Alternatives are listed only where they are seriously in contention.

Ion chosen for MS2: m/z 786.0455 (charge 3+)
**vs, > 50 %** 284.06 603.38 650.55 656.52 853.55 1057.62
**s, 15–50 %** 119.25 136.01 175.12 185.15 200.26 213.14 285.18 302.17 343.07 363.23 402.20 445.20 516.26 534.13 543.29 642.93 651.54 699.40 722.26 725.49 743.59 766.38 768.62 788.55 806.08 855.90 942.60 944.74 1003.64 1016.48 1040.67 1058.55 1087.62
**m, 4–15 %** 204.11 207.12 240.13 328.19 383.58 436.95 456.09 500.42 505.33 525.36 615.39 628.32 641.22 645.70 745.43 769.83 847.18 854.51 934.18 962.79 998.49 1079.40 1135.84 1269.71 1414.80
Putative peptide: [Carbamyl]-RLETLSQADPDAYSYSGGLNR (confidence 65%)
What each peak is:
y1+	175.12
y3+	402.20
y5+	516.26
y6+	603.38
y6++	302.17
y7+	766.38
y8+	853.55
y9+	1016.48
y10+	1087.62
y12++	650.55
y13+	1414.80
y20++	1079.40
b1+	200.26
b4+	543.29
b5+	656.52
b8+	942.60
b9+	1057.62
b11+	1269.71
y9-H2O+	998.49
b4-H2O+	525.36
b6-H2O+	725.49
immonium Y	136.01
b9+ isotope	1058.55

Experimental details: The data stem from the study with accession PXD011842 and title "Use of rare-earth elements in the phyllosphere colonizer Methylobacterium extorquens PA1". The sample originates from Methylorubrum extorquens PA1. Experimental condition: strain: PA1; material: bacterial cells. For digestion, trypsin was used. Instrument: Orbitrap Fusion; fragmentation: HCD. Expect fragment mass errors of up to 0.5 m/z.